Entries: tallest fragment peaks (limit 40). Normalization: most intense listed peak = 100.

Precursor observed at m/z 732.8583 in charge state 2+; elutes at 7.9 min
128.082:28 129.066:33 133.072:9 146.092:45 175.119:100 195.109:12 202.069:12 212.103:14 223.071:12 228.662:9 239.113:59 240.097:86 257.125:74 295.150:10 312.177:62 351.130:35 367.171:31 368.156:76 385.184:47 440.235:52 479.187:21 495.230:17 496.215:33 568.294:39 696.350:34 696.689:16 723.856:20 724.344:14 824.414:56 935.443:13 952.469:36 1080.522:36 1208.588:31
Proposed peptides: {"QQQQQQQQQHR": 0.99}
Mass error: +2.9 ppm
Bond coverage: 9 of 10
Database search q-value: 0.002
Neutral mass: 1463.702 Da
Termini: one end was not made by the enzyme
Residues whose order the peaks leave open: none
Matched peaks: 175.119 y1, 312.177 y2, 440.235 y3, 568.294 y4, 696.350 y5, 824.414 y6, 952.469 y7, 1080.522 y8, 1208.588 y9, 257.125 b2, 385.184 b3, 295.150 y2-NH3, 935.443 y7-NH3, 239.113 b2-H2O, 240.097 b2-NH3, 367.171 b3-H2O, 368.156 b3-NH3, 495.230 b4-H2O, 496.215 b4-NH3, 723.856 parent-H2O(2+), 724.344 parent-NH3(2+)

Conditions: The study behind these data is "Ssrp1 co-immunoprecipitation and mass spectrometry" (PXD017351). Species sampled: Mus musculus. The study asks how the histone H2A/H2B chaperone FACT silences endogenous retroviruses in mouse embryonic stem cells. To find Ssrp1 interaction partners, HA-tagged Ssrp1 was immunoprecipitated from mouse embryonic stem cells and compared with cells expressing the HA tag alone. Proteins were subjected to digestion with trypsin. Fragment spectra were generated by HCD and measured on Q Exactive.